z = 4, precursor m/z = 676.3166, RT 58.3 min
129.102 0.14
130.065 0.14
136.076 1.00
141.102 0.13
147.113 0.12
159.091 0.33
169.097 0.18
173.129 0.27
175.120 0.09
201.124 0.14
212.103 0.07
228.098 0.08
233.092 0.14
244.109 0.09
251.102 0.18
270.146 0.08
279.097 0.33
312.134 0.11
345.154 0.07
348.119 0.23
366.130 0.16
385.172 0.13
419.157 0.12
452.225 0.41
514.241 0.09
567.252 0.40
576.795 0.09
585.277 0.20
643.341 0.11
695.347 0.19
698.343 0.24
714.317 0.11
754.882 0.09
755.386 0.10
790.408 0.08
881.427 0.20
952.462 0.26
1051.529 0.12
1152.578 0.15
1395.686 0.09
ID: YDSAPATDGSGTALGWTVAWKN(deam)NYR - 0.90 / YDSAPATDGSGTALGWTVAWKNN(deam)YR - 0.05
Positional isomers that this scan does not fully resolve.
Matched intensity: 82% | Bonds covered: 13 of 24 | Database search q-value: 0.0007 | Protein match: Streptavidin (P22629) | Protein positions: 84-108 | Organism: Streptomyces avidinii | Measured neutral mass: 2701.237 Da | Order taken from the database: Y1-D2, A4-T12, G15-W16, N23-Y24
Peaks accounted for (top candidate): {"136.076": "imm. Y", "141.102": "internal-AP-CO", "159.091": "imm. W", "169.097": "internal-AP", "173.129": "internal-TV-CO", "175.120": "y1", "201.124": "internal-TV", "244.109": "internal-GW", "251.102": "a2", "270.146": "internal-PAT", "279.097": "b2", "345.154": "internal-GWT", "348.119": "b3-H2O", "366.130": "b3", "385.172": "internal-PATD", "419.157": "b4-H2O", "452.225": "y3", "567.252": "y4", "576.795": "y9++", "695.347": "y5", "698.343": "y11++", "754.882": "y12++", "755.386": "y12++ 13C", "790.408": "y13++", "881.427": "y6", "952.462": "y7", "1051.529": "y8", "1152.578": "y9", "1395.686": "y11"}

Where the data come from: Derived from Homo sapiens. The sample: strain: HEK293T; material: nuclear extract pull-down; extract: mononucleosome pull-down, in-gel digest; bait: H2AK119ub1 mononucleosome and unmodified H2A mononucleosome mixed. Digested with trypsin. How were the spectra acquired? On Q Exactive, using HCD.